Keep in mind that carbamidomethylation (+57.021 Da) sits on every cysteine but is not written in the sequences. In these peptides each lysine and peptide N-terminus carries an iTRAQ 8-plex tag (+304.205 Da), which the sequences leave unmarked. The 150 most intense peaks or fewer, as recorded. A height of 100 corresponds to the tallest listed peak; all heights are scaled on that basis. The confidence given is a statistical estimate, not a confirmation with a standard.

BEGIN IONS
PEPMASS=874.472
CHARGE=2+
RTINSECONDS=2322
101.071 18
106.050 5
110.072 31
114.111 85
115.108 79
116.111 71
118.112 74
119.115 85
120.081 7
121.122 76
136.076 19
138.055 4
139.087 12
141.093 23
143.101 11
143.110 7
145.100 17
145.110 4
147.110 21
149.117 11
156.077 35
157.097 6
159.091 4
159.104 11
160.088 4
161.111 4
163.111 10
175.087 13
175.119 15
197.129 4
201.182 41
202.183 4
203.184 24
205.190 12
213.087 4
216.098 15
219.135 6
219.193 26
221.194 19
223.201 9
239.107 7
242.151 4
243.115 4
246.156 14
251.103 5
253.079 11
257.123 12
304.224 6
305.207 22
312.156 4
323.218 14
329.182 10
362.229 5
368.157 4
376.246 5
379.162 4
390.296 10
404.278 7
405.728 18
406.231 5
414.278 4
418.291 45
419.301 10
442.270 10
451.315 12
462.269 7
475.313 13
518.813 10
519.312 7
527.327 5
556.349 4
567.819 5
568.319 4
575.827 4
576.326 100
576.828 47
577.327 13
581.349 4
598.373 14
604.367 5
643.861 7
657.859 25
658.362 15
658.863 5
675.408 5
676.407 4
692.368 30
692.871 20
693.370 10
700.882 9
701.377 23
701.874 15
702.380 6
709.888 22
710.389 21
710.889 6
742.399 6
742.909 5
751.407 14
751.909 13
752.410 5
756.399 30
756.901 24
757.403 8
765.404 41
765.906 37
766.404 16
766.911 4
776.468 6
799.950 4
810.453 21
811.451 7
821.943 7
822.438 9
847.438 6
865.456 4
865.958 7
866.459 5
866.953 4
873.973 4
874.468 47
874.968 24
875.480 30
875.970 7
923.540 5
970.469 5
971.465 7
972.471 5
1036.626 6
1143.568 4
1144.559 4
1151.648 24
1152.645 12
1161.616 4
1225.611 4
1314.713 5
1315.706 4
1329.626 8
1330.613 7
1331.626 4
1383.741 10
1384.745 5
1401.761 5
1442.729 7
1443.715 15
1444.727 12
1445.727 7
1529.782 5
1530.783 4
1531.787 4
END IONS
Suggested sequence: HRPDLLDYSQLS (confident, 99%)
Modified residues: only the fixed ones
Elemental formula: C70[13C]7H122N21[15N]O24
Bonds covered: 10 of 11
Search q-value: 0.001
Protein match: Putative alpha-actinin, sarcomeric isoform X2 (C7M84_004825, A0A423TJG5)
Specificity: one end was not made by the enzyme
Identified fragments: 106.05 -> y1, 219.14 -> y2, 442.27 -> b1, 598.37 -> b2, 810.45 -> b4, 923.54 -> b5, 1036.63 -> b6, 518.81 -> b6++, 1151.65 -> b7, 576.33 -> b7++, 1314.71 -> b8, 657.86 -> b8++, 1401.76 -> b9, 701.38 -> b9++, 1529.78 -> b10, 765.40 -> b10++, 821.94 -> b11++, 329.18 -> y3-H2O, 581.35 -> b2-NH3, 567.82 -> b7-NH3++, 1383.74 -> b9-H2O, 692.37 -> b9-H2O++, 756.40 -> b10-H2O++, 414.28 -> a1, 865.46 -> prec-H2O++, 865.96 -> prec-NH3++, 874.47 -> prec++, 379.16 -> int. YSQ, 101.07 -> immonium Q, 110.07 -> immonium H, 136.08 -> immonium Y, 114.11 -> reporter ion, 115.11 -> reporter ion, 116.11 -> reporter ion, 118.11 -> reporter ion, 119.12 -> reporter ion, 121.12 -> reporter ion, 519.31 -> b6++ 13C, 568.32 -> b7-NH3++ 13C, 576.83 -> b7++ 13C, 577.33 -> b7++ 13C2, 658.36 -> b8++ 13C, 658.86 -> b8++ 13C2, 692.87 -> b9-H2O++ 13C, 693.37 -> b9-H2O++ 13C2, 701.87 -> b9++ 13C, 702.38 -> b9++ 13C2, 756.90 -> b10-H2O++ 13C, 757.40 -> b10-H2O++ 13C2, 765.91 -> b10++ 13C, 766.40 -> b10++ 13C2, 766.91 -> b10++ 13C3, 811.45 -> b4 13C, 822.44 -> b11++ 13C, 866.46 -> prec-NH3++ 13C, 866.95 -> prec-NH3++ 13C2, 874.97 -> prec++ 13C, 1152.65 -> b7 13C, 1315.71 -> b8 13C, 1384.75 -> b9-H2O 13C, 1530.78 -> b10 13C, 1531.79 -> b10 13C2

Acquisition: The sample was prepared from Penaeus vannamei. Recorded for this sample: material: hepatopancreas; treatment: white spot syndrome virus infection; time: 12 h post infection. Protein digestion was performed with trypsin. Instrument | Q Exactive HF.